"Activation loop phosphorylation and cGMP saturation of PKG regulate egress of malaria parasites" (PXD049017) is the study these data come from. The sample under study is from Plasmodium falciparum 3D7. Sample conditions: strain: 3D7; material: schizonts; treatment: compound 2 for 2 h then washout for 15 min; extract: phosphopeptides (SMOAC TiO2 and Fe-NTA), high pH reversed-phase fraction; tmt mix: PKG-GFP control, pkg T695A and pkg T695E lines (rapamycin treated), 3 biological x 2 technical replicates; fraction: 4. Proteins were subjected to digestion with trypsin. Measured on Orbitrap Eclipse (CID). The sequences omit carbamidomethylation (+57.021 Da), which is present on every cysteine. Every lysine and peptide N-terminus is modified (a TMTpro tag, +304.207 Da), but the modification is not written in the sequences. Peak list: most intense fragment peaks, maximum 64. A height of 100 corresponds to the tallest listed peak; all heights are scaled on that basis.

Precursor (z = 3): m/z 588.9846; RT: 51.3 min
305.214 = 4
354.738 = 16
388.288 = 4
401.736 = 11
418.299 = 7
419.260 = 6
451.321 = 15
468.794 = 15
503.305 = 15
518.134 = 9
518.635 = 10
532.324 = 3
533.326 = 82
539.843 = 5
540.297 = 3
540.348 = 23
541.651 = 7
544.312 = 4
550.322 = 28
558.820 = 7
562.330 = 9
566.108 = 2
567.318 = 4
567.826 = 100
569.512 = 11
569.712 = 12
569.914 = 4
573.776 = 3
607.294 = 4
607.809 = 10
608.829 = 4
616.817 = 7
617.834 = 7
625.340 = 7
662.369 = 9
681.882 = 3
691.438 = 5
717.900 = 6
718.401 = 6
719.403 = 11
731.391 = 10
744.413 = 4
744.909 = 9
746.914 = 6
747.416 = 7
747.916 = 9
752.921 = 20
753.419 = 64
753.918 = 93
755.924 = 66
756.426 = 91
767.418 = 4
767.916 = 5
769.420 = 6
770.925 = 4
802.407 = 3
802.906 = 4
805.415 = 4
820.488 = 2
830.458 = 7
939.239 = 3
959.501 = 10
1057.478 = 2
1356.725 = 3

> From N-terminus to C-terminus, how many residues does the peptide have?
9 residues.

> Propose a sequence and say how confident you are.
LDES(+79.97)VERTK
Estimated confidence: confident, 99%

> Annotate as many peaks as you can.
305.214 = intact tag; 354.738 = y3^2+; 418.299 = b1; 419.260 = y4^2+; 451.321 = y1; 468.794 = y5^2+; 503.305 = y6-H3PO4^2+; 533.326 = b2; 567.826 = y7-H3PO4^2+; 607.294 = b7^2+; 607.809 = y7-H2O^2+; 608.829 = b8-H3PO4^2+; 616.817 = y7^2+; 625.340 = y8-H3PO4^2+; 662.369 = b3; 691.438 = y3-NH3; 731.391 = b4-H3PO4; 820.488 = y4-NH3; 830.458 = b5-H3PO4; 959.501 = b6-H3PO4; 1057.478 = b6

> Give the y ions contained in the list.
y1, y3, y4, y5 and y7.

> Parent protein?
Inorganic anion exchanger, inorganic anion antiporter (PF3D7_1471200, Q8IKC7), residues 25 to 33.